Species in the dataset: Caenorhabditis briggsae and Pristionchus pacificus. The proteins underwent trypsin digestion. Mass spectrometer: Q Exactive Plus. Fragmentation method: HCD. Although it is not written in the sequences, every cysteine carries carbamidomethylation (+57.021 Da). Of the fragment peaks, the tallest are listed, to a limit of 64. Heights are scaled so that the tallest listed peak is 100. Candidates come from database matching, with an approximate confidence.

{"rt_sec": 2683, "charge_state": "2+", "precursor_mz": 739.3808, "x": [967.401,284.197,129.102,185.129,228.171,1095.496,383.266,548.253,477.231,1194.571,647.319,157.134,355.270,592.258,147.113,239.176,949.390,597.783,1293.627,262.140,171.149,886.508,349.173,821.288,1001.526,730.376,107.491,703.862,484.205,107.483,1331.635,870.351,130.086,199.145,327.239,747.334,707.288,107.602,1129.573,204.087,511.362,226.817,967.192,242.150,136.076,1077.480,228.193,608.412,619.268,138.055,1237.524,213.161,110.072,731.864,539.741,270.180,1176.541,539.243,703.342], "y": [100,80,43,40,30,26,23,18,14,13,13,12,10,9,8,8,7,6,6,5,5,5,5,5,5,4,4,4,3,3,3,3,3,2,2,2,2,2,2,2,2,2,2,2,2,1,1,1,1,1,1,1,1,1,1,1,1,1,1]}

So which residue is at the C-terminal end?
K, that is, lysine.

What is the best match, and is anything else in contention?
ALVVKPYDDGASDK, probability 0.99

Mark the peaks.
129.102 (y(1)-H2O), 130.086 (y(1)-NH3), 136.076 (Imm-Y), 147.113 (y(1)), 157.134 (a(2)), 171.149 (internal-VV-CO), 185.129 (b(2)), 199.145 (internal-VV), 213.161 (internal-LV), 228.171 (internal-VK), 262.140 (y(2)), 284.197 (b(3)), 327.239 (internal-VVK), 349.173 (y(3)), 355.270 (a(4)), 383.266 (b(4)), 477.231 (y(5)), 484.205 (y(9)^2), 511.362 (b(5)), 539.243 (y(10)-H2O^2), 539.741 (y(10)-NH3^2), 548.253 (y(10)^2), 592.258 (y(6)), 597.783 (y(11)^2), 608.412 (b(6)), 647.319 (y(12)^2), 703.862 (y(13)^2), 707.288 (y(7)), 730.376 (p-H2O^2), 870.351 (y(8)), 886.508 (b(8)), 949.390 (y(9)-H2O), 967.401 (y(9)), 1001.526 (b(9)), 1077.480 (y(10)-H2O), 1095.496 (y(10)), 1176.541 (y(11)-H2O), 1194.571 (y(11)), 1293.627 (y(12)), 1331.635 (b(13))